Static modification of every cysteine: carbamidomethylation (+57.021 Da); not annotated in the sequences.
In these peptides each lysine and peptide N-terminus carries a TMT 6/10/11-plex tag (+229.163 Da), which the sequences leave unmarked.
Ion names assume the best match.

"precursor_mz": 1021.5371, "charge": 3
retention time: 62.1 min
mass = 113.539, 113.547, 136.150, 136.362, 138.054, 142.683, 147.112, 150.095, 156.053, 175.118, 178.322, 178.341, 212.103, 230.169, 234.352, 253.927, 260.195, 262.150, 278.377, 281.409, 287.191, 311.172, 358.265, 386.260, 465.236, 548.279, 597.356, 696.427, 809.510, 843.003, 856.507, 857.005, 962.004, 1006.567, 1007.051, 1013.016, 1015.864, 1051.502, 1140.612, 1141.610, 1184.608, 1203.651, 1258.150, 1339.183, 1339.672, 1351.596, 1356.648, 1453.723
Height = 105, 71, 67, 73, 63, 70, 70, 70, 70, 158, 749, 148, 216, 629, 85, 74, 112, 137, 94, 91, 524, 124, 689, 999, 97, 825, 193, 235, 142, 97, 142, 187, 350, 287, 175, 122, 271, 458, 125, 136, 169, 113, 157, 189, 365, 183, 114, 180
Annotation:
175.118 → y1
262.150 → y2
548.279 → y5
1051.502 → y10
1351.596 → y13
962.004 → y16(2+)
1339.183 → y23(2+)
287.191 → b1
386.260 → b2
597.356 → b4
696.427 → b5
809.510 → b6
1140.612 → b9
856.507 → b12(2+)
1006.567 → b15(2+)
1258.150 → b20(2+)
1141.610 → b18-NH3(2+)
358.265 → a2
1015.864 → parent-NH3(3+)
212.103 → internal-PN
311.172 → internal-VPN
230.169 → tag ion
857.005 → b12(2+) M+1
Call: GVPNVISEDTLKGQDSLSTDTGQSR (90%)
Precursor error: -1.3 ppm
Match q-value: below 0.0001
Precursor neutral mass: 3061.589 Da
Residues the ladder does not order: P3-N4, S7-D9, T10-K12, G13-D15, S16-D20, T21-Q23

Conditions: Taxon: Homo sapiens. Recorded for this sample: material: cultured cells. The digest was prepared with trypsin. MS2 spectra: HCD, acquired on Orbitrap Fusion Lumos.